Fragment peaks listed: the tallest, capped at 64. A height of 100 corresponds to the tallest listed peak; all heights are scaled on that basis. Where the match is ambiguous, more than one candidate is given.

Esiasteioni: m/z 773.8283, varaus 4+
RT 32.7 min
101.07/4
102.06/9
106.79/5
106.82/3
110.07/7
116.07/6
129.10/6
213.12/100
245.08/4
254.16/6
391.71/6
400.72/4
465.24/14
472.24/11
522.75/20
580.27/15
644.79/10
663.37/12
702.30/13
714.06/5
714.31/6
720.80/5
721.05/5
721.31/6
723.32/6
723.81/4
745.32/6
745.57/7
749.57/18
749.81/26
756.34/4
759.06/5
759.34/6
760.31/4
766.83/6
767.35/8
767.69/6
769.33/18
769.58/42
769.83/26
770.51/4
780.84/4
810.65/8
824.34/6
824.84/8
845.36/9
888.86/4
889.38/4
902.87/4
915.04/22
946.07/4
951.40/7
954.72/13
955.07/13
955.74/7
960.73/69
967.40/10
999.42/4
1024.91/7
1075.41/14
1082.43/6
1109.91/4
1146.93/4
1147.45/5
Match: RPSHGKHEDDEDEDEEEDQPRPDHPP, 98%
Monoisotopic mass: 3091.2776 Da; Bonds covered: 15 of 25; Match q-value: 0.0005; Observed mass: 3091.284 Da; Peptide ends: one end was not made by the enzyme; Order not shown by the fragments: R1-P2, S3-K6, E16-D18, Q19-D23
Fragment ions: 116.07 y1 | 213.12 y2 | 472.24 y8++ | 723.32 y12++ | 780.84 y13++ | 845.36 y14++ | 902.87 y15++ | 967.40 y16++ | 1024.91 y17++ | 1082.43 y18++ | 1146.93 y19++ | 810.65 y20+++ | 254.16 b2 | 663.37 b6 | 400.72 b7++ | 465.24 b8++ | 522.75 b9++ | 580.27 b10++ | 644.79 b11++ | 702.30 b12++ | 766.83 b13++ | 824.34 b14++ | 888.86 b15++ | 1075.41 b18++ | 915.04 b23+++ | 960.73 b24+++ | 714.31 y12-H2O++ | 391.71 b7-H2O++ | 769.33 prec-H2O++++ | 769.58 prec-NH3++++ | 245.08 internal ED | 101.07 imm Q | 102.06 imm E | 110.07 imm H | 769.83 prec-NH3++++ isotope | 824.84 b14++ isotope

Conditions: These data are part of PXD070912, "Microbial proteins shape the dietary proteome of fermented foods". Conditions of this sample: material: tempeh; extract: SDS lysate, S-Trap tryptic peptides. Proteolysis was carried out with trypsin. The mass spectrometer used was Orbitrap Exploris 480, with HCD as the fragmentation method.